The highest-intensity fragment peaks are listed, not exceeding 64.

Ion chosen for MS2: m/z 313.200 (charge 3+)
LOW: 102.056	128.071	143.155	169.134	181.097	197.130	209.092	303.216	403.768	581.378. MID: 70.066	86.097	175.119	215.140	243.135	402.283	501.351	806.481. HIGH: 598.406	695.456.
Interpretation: LEPPVVKR
Certainty: confident
Bonds covered: 6 of 7
Protein's organism: Homo sapiens
Stretches of unproven order: L1-E2
Fragment matches: 175.12 (y1); 303.22 (y2); 402.28 (y3); 501.35 (y4); 598.41 (y5); 695.46 (y6); 243.14 (b2); 581.38 (y5-NH3); 806.48 (y7-H2O); 215.14 (a2); 169.13 (int(PV-CO)); 197.13 (int(PV)); 70.07 (P immonium); 86.10 (L/I immonium); 102.06 (E immonium)

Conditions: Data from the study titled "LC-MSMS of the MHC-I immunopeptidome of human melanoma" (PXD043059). The origin of the sample is Homo sapiens. Sample details: extract: MHC class I immunoprecipitated peptides. The samples were not digested with a protease. Instrument of acquisition: orbitrap.